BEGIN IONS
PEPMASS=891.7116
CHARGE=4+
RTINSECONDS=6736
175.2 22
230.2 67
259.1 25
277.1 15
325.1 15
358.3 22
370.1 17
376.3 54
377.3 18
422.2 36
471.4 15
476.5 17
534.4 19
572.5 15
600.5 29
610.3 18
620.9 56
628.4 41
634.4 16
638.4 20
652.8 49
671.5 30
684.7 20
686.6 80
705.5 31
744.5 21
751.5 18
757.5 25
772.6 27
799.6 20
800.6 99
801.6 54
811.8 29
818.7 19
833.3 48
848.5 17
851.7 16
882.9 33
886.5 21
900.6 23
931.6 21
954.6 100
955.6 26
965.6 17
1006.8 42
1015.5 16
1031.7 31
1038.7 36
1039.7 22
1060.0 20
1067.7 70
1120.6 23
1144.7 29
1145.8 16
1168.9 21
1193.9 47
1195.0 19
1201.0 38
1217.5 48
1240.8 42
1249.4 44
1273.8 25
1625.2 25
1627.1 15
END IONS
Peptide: [TMT6plex]-QLEAEPGLPPVQPVFITVDPERDDVEAM[Oxidation]AR [90%]
Mods: a TMT 6/10/11-plex tag on the N-terminus and oxidation on M28
Molecular formula: C154[13C]4H252N39[15N]O51S
Calculated mass: 3562.8180 Da
Mass error: -0.2 ppm
Matched intensity: 37%
Bond coverage: 11 of 29
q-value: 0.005
Protein: Protein SCO2 homolog, mitochondrial (SCO2, O43819)
Location: 150-179
Organism: Homo sapiens
Precursor neutral mass: 3562.817 Da
Fragment ions: 175.2 -> y1+; 652.8 -> y11++; 1038.7 -> y18++; 1201.0 -> y21++; 1249.4 -> y22++; 833.3 -> y22+++; 965.6 -> y26+++; 358.3 -> b1+; 471.4 -> b2+; 600.5 -> b3+; 671.5 -> b4+; 800.6 -> b5+; 954.6 -> b7+; 1067.7 -> b8+; 931.6 -> y16-H2O++; 572.5 -> a3+ or y15-H2O+++; 801.6 -> b5+ isotope; 955.6 -> b7+ isotope

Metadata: The sample under study is from Homo sapiens. The enzyme used for digestion was trypsin. MS instrument: Orbitrap Fusion | fragmentation: HCD. Fragment tolerance: 0.5 m/z.